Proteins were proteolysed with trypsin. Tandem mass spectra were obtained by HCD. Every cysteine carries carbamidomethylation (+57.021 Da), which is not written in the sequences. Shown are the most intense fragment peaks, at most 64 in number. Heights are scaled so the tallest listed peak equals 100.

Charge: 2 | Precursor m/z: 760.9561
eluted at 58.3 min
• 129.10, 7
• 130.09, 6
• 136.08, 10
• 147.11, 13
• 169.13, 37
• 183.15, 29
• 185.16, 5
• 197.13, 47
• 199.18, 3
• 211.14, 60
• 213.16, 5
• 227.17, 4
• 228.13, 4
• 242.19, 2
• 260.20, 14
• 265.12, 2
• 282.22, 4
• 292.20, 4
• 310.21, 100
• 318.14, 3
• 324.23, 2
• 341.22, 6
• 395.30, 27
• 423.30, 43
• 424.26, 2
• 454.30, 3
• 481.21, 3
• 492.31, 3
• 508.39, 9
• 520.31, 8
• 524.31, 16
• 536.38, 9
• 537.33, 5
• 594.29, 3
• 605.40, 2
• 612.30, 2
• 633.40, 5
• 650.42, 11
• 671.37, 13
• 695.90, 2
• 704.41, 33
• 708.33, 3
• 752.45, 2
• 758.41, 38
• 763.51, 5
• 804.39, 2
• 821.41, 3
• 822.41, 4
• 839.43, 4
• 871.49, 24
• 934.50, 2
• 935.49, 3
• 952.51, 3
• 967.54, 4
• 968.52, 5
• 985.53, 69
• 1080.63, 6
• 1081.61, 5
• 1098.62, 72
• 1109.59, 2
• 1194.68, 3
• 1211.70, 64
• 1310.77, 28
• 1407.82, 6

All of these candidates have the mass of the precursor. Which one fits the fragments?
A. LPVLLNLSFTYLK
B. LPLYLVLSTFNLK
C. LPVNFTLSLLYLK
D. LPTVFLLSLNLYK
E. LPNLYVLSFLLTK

Answer: A, LPVLLNLSFTYLK. For the b and y ions, the match counts are 18 for A, 7 for B, 9 for C, 5 for D and 5 for E.

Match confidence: 0.99
Annotated peaks:
129.10	y_1-H2O
130.09	y_1-NH3
136.08	immonium Y
147.11	y_1
169.13	int(PV-CO)
183.15	a_2
185.16	int(VL-CO)
197.13	int(PV)
199.18	int(LL-CO)
211.14	b_2
213.16	int(VL)
227.17	int(LL)
228.13	int(LN)
242.19	y_2-H2O
260.20	y_2
265.12	int(TY)
282.22	a_3
292.20	b_3-H2O
310.21	b_3
341.22	int(LLN)
395.30	a_4
423.30	b_4
454.30	int(LLNL)
508.39	a_5
524.31	y_4
536.38	b_5
633.40	b_6-NH3
650.42	b_6
671.37	y_5
695.90	y_12-NH3++
704.41	y_12++
752.45	precursor-NH3++
758.41	y_6
763.51	b_7
871.49	y_7
985.53	y_8
1098.62	y_9
1194.68	y_10-NH3
1211.70	y_10
1310.77	y_11
1407.82	y_12